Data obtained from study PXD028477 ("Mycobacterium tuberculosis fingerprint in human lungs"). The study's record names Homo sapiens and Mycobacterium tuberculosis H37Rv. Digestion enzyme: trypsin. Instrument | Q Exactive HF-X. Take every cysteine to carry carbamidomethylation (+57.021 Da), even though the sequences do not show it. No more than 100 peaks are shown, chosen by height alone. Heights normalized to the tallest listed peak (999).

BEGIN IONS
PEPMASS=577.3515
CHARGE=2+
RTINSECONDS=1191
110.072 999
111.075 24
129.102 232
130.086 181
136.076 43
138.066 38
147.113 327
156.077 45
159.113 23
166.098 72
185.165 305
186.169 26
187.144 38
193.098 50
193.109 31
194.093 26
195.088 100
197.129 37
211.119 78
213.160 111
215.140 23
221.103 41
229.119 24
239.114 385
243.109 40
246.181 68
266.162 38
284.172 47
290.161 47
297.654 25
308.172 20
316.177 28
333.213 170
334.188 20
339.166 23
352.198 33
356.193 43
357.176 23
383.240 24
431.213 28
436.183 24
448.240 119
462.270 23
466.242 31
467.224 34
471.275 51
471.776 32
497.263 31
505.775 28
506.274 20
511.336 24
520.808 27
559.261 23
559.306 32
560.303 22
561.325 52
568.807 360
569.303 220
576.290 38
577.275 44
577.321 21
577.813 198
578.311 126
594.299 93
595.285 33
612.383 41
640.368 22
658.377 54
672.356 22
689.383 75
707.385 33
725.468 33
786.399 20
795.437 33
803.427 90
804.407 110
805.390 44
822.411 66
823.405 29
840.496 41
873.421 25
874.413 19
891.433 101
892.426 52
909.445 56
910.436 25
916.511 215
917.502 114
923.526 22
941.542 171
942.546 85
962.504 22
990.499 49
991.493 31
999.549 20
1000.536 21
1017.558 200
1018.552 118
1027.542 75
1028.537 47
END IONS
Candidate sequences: {"LVTDLTKVHK": 0.99}
Calculated monoisotopic mass: 1152.6867 Da
Precursor mass error: +1.5 ppm
Intensity explained: 37%
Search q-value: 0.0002
Protein's organism: Bos taurus
Fragment assignments:
110.072 imm H
111.075 imm H+i
129.102 y1-18
130.086 y1-17
147.113 y1
185.165 a2
186.169 a2+i
213.160 b2
266.162 y2-18
284.172 y2
383.240 y3
431.213 internal-TDLT
462.270 y8-18^2
471.275 y8^2
471.776 y8^2+i
511.336 y4
520.808 y9^2
612.383 y5
725.468 y6
840.496 y7
923.526 y8-18
941.542 y8
942.546 y8+i
Another precursor seems to contribute: HTLNQIDSVK (2+), giving b2 239.114, y2 246.181, y3 333.213, b3 352.198, y4 448.240, b4 466.242, y5 561.325, b5 594.299, y6 689.383, b6 707.385, y7 803.427, b7 822.411, b8 909.445, y8 916.511, y9 1017.558